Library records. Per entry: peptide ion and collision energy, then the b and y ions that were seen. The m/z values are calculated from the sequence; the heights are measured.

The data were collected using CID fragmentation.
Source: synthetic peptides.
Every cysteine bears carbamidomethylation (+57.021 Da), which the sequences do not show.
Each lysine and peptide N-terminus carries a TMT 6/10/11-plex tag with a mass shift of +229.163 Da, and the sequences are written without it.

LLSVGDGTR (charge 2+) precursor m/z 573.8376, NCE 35
972.56 8 <b8+>
871.51 4 <b7+>
814.49 100 <b6+>
804.42 19 <y8+>
699.46 5 <b5+>
691.34 12 <y7+>
642.44 9 <b4+>
604.30 4 <y6+>
543.37 20 <b3+>
505.24 5 <y5+>
456.34 14 <b2+>
448.22 1 <y4+>
343.25 15 <b1+>
333.19 84 <y3+>
175.12 5 <y1+>

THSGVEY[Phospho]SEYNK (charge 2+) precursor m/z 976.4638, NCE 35
1621.71 29 <y11+>
1576.65 42 <b11+>
1484.65 68 <y10+>
1462.61 30 <b10+>
1397.62 79 <y9+>
1340.60 43 <y8+>
1299.55 54 <b9+>
1241.53 30 <y7+>
1170.50 10 <b8+>
1112.49 74 <y6+>
1083.47 21 <b7+>
869.46 91 <y5+>
840.44 100 <b6+>
811.36 50 <y11++>
788.83 9 <b11++>
782.42 40 <y4+>
742.83 5 <y10++>
711.40 68 <b5+>
699.31 8 <y9++>
670.80 10 <y8++>
653.38 98 <y3+>
650.28 4 <b9++>
621.27 2 <y7++>
612.33 46 <b4+>
585.76 6 <b8++>
556.75 9 <y6++>
555.31 33 <b3+>
490.32 47 <y2+>
468.28 49 <b2+>
376.28 59 <y1+>
331.22 32 <b1+>

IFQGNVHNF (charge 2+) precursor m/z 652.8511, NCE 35
1025.57 16 <b7+>
962.45 6 <y8+>
888.51 99 <b6+>
789.45 26 <b5+>
687.32 4 <y6+>
675.40 2 <b4+>
630.30 26 <y5+>
618.38 7 <b3+>
570.31 95 <b8++>
516.26 2 <y4+>
513.29 100 <b7++>
490.32 10 <b2+>
417.19 23 <y3+>
343.25 5 <b1+>
315.65 1 <y5++>
280.13 5 <y2+>

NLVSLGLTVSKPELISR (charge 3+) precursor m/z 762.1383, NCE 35
1729.04 2 <y14+>
1642.01 2 <y13+>
1570.99 2 <b11+>
1528.93 7 <y12+>
1471.90 2 <y11+>
1358.82 12 <y10+>
1257.77 14 <y9+>
1213.74 7 <b10+>
1158.70 43 <y8+>
1126.70 5 <b9+>
1071.67 14 <y7+>
1055.65 52 <b16++>
1027.63 36 <b8+>
1012.13 14 <b15++>
971.10 48 <y16++>
955.59 27 <b14++>
926.59 27 <b7+>
914.56 75 <y15++>
899.05 48 <b13++>
865.02 50 <y14++>
834.53 2 <b12++>
821.51 23 <y13++>
813.50 52 <b6+>
786.00 48 <b11++>
764.97 11 <y12++>
736.46 11 <y11++>
714.41 100 <y6+>
679.91 23 <y10++>
643.40 41 <b4+>
629.39 16 <y9++>
617.36 4 <y5+>
579.86 34 <y8++>
556.37 57 <b3+>
536.34 11 <y7++>
488.32 46 <y4+>
457.30 48 <b2+>
375.24 4 <y3+>
344.21 38 <b1+>
262.15 4 <y2+>